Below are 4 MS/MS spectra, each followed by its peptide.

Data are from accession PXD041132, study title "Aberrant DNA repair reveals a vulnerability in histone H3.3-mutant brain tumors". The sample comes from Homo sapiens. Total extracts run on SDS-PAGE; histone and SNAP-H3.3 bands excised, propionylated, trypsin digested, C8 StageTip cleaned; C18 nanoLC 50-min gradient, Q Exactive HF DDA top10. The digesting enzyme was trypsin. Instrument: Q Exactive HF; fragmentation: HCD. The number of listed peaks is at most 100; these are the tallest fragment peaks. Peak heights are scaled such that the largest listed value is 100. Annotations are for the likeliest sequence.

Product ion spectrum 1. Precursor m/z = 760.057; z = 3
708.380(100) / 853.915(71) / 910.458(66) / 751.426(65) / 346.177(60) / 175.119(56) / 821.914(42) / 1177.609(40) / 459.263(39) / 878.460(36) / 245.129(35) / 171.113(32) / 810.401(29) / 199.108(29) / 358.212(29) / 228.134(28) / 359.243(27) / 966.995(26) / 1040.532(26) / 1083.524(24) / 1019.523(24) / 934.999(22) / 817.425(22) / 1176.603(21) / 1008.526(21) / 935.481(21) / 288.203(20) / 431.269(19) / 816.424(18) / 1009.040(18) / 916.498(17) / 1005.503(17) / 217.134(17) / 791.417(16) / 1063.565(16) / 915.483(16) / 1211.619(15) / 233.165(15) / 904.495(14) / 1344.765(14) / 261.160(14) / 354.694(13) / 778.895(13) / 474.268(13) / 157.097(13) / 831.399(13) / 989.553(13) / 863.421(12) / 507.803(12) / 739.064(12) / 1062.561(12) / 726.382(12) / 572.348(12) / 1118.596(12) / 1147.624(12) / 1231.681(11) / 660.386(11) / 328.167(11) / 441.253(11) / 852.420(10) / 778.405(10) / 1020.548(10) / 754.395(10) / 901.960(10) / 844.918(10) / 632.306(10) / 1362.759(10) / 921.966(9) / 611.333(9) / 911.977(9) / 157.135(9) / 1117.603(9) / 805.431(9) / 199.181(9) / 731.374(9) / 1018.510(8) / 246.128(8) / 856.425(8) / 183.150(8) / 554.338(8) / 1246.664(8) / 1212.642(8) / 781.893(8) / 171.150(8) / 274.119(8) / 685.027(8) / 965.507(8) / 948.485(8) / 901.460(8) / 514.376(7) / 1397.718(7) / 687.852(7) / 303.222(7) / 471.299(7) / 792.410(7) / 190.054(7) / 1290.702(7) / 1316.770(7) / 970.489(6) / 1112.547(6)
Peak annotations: {"y1 +R": 175.119, "y3 +LA": 359.243, "y4 +D": 474.268, "y5 +H": 611.333, "y6 +P": 708.380, "y6 2+": 354.694, "y9 +DLM(ox)": 1083.524, "y10 +K": 1211.619, "y11 2+ +Y": 687.852, "y12 2+ +S": 731.374, "y13 2+ +T": 781.893, "y14 2+ +G": 810.401, "y15 2+ +S": 853.915, "y16 2+ +L": 910.458, "y17 2+ +L": 966.995, "y18 2+ +F": 1040.532, "b2 +TP": 199.108, "b3 +F": 346.177, "b4 +L": 459.263, "b5 +L": 572.348, "b9": 904.495, "y7-CH4SO": 791.417, "y10-CH4SO": 1147.624, "y12-CH4SO": 1397.718, "y15-CH4SO 2+": 821.914, "y15-H2O 2+": 844.918, "y16-CH4SO 2+": 878.460, "y16-H2O 2+": 901.460, "y17-CH4SO 2+": 934.999, "b3-H2O": 328.167, "b4-H2O": 441.253, "b5-H2O": 554.338, "b11-H2O": 1177.609, "a2": 171.113, "a4": 431.269, "precursor-NH3 3+": 754.395, "int(PF-CO)": 217.134, "int(FL-CO)": 233.165, "int(PF)": 245.129, "int(FL)": 261.160, "int(PFL)": 358.212, "int(PFLL)": 471.299, "y16-H2O 2+ iso1": 901.960}
Peptide call: TPFLLSGTSYKDLM(ox)PHDLAR
Chance of being right: 99%
Modified residues: oxidation on M14; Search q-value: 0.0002; Species: Homo sapiens

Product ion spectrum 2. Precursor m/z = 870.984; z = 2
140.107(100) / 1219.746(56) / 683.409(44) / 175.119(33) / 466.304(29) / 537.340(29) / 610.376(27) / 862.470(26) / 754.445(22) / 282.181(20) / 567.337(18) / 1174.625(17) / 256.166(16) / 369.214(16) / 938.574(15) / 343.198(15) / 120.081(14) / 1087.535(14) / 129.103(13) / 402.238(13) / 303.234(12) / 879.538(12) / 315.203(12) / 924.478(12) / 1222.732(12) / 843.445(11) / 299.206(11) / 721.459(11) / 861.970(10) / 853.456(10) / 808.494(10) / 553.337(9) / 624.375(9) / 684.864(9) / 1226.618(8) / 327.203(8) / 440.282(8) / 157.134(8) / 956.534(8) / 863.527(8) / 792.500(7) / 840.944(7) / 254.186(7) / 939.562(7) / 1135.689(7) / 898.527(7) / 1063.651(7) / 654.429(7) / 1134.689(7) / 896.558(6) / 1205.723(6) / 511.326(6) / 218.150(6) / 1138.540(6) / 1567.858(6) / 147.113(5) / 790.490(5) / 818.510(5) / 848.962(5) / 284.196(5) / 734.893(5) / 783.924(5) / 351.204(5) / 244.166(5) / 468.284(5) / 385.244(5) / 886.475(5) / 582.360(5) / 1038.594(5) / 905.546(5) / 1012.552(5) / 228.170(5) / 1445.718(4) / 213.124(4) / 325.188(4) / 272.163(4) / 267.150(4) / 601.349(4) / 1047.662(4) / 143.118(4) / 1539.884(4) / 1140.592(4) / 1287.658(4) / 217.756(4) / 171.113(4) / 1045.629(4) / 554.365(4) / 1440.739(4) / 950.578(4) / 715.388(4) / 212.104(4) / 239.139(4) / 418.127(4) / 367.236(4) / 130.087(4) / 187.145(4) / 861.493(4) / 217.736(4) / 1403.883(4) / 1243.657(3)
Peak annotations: {"y1 +R": 175.119, "y5": 567.337, "y8 +PME": 924.478, "y9 +Y": 1087.535, "y10 +R": 1243.657, "b2 +GL": 171.113, "b3 +L": 284.196, "b4 +T": 385.244, "b6 +IR": 654.429, "b10": 1174.625, "b12 2+ +HG": 684.864, "b14 2+ +VV": 783.924, "y10-NH3": 1226.618, "y12-NH3": 1440.739, "b4-H2O": 367.236, "a2": 143.118, "precursor-H2O 2+": 861.970, "precursor-NH3 2+": 862.470}
Peptide call: GLLTIRYPMEHGVVR
Chance of being right: 99%
Modified residues: none; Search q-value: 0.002; Species: Homo sapiens

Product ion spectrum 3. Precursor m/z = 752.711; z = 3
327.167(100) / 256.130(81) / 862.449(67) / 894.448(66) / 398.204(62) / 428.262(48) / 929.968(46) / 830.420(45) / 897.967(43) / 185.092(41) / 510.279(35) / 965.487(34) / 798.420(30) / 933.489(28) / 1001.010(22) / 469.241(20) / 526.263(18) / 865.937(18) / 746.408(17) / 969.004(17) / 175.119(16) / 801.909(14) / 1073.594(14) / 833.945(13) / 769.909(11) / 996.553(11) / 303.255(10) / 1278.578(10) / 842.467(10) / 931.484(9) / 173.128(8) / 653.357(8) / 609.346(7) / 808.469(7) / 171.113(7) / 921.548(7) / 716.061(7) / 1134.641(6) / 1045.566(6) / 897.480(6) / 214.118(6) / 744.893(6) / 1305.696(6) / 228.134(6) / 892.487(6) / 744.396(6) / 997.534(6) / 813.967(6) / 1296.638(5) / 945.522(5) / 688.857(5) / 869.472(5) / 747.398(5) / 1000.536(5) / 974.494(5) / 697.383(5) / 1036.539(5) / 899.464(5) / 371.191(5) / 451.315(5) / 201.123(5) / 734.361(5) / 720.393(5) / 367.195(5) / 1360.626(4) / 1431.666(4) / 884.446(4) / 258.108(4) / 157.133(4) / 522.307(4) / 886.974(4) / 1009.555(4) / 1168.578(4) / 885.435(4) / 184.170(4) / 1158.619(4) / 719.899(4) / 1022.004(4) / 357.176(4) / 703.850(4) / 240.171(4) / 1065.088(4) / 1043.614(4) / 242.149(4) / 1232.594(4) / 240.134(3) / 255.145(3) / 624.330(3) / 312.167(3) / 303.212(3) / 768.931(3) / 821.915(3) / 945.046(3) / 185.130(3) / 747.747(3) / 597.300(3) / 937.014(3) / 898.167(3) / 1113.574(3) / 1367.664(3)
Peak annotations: {"y1 +R": 175.119, "y4 +VGP": 428.262, "y12 2+": 688.857, "y14 2+ +PE": 801.909, "y15 2+ +G": 830.420, "y16 2+ +A": 865.937, "y17 2+ +G": 894.448, "y18 2+ +A": 929.968, "y19 2+ +A": 965.487, "y20 2+ +A": 1001.010, "b2 +(ac)-AA": 185.092, "b3 +A": 256.130, "b4 +A": 327.167, "b5 +A": 398.204, "b6 +A": 469.241, "b7 +G": 526.263, "b8 +A": 597.300, "b16 2+": 734.361, "y2-NH3": 255.145, "y3-NH3": 312.167, "y10-NH3": 1113.574, "y14-CH4SO 2+": 769.909, "y15-CH4SO 2+": 798.420, "y17-CH4SO 2+": 862.449, "y17-H2O 2+": 885.435, "y18-CH4SO 2+": 897.967, "y19-CH4SO 2+": 933.489, "y20-CH4SO 2+": 969.004, "a3": 228.134, "int(AAA)": 214.118}
Peptide call: (ac)-AAAAAAGAGPEM(ox)VRGQVFDVGPR
Chance of being right: 99%
Modified residues: acetylation on the N-terminus and oxidation on M12; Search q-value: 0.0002; Species: Homo sapiens

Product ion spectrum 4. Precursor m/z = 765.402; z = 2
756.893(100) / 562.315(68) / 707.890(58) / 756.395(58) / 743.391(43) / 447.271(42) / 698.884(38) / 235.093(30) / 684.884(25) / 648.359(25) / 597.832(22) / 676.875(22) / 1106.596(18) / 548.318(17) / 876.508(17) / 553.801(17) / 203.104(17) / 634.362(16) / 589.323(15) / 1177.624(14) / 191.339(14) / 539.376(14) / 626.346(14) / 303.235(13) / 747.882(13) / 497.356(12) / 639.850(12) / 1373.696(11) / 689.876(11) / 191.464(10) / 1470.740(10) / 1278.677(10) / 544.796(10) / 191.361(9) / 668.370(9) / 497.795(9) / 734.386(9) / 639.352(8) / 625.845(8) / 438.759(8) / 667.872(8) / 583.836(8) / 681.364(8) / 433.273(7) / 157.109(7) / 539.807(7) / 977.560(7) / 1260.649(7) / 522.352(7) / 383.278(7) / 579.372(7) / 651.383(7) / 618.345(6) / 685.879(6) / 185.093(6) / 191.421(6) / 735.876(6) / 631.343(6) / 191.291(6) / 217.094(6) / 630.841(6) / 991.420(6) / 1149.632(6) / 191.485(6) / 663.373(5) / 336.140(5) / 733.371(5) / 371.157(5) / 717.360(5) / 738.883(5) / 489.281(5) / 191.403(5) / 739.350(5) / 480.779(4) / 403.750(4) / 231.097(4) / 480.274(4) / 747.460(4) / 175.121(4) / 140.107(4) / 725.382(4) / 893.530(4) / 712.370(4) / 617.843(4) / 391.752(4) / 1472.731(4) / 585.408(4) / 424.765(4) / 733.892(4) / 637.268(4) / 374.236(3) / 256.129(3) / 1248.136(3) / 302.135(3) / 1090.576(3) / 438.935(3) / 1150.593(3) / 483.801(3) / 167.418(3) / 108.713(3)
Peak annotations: {"y2 +TD": 235.093, "y3 +T": 336.140, "y6 +TEA": 637.268, "y10": 991.420, "y13 +LIR": 1373.696, "b3 +RLI": 383.278, "b4 +R": 539.376, "b8": 893.530, "b8 2+": 447.271, "b9 2+ +T": 497.795, "b10 2+ +E": 562.315, "b11 2+ +A": 597.832, "b12 2+ +T": 648.359, "b13 2+ +T": 698.884, "b4-NH3": 522.352, "b5-NH3": 579.372, "b7-NH3": 747.460, "b7-NH3 2+": 374.236, "b8-NH3": 876.508, "b8-NH3 2+": 438.759, "b9-NH3": 977.560, "b9-NH3 2+": 489.281, "b10-NH3": 1106.596, "b10-NH3 2+": 553.801, "b11-NH3": 1177.624, "b11-NH3 2+": 589.323, "b12-NH3": 1278.677, "b12-H2O 2+": 639.352, "b12-NH3 2+": 639.850, "b13-H2O 2+": 689.876, "precursor-H2O 2+": 756.395, "precursor-NH3 2+": 756.893, "int(TT-H2O)": 185.093, "int(TT)": 203.104, "int(ET)": 231.097, "int(AET)": 302.135}
Peptide call: RLIRGPAETEATTD
Chance of being right: 99%
Modified residues: none; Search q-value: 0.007; Species: Homo sapiens